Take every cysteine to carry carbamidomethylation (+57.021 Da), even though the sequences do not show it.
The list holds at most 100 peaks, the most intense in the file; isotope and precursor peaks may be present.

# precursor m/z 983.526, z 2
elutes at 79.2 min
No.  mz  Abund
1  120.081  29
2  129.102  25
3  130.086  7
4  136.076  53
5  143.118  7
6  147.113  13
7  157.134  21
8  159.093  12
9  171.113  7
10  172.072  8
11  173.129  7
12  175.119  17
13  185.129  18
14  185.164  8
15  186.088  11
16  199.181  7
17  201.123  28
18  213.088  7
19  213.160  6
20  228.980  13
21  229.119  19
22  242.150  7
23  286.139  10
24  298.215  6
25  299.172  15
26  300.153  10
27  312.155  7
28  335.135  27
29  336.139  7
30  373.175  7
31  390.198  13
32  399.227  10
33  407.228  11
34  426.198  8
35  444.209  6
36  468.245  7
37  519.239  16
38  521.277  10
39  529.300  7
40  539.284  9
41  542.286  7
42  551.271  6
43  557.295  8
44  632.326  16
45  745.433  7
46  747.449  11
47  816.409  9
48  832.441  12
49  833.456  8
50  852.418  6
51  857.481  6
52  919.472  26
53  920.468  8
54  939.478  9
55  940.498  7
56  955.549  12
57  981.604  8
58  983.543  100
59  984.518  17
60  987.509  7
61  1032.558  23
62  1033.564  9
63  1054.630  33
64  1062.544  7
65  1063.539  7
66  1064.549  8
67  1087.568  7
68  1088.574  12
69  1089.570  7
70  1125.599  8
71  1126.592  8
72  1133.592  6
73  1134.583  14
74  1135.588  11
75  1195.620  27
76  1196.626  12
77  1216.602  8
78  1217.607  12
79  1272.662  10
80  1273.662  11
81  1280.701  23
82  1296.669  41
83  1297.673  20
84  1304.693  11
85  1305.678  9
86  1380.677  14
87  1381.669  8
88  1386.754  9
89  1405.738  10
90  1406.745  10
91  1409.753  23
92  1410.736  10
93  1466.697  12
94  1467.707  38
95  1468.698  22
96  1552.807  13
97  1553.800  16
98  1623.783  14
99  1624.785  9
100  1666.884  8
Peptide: ALSDGLLTYLSTVIEGGEK
ID confidence: 98%
Other contenders: none found
Chemical formula: C87H144N20O31
Calculated mass: 1965.0306 Da
Explained intensity: 33%
Bonds covered: 12 of 18
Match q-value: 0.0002
Neutral mass: 1965.037 Da
Peak assignments:
129.102 y1-H2O
130.086 y1-NH3
136.076 imm Y
147.113 y1
157.134 a2
185.129 b2
286.139 internal DGL
300.153 internal IEG
373.175 y4-NH3
390.198 y4
399.227 internal DGLL
426.198 b5-H2O
444.209 b5
519.239 y5
529.300 a6
539.284 b6-H2O
557.295 b6
632.326 y6
832.441 y8
919.472 y9
920.468 y9 M+1
1032.558 y10
1033.564 y10 M+1
1195.620 y11
1196.626 y11 M+1
1296.669 y12
1297.673 y12 M+1
1409.753 y13

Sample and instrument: Recorded for this sample: organism: Metallosphaera javensis; material: whole cells; treatment: none (host monoculture). The digestion used trypsin. The mass spectrometer used was Orbitrap Exploris 480, with HCD as the fragmentation method.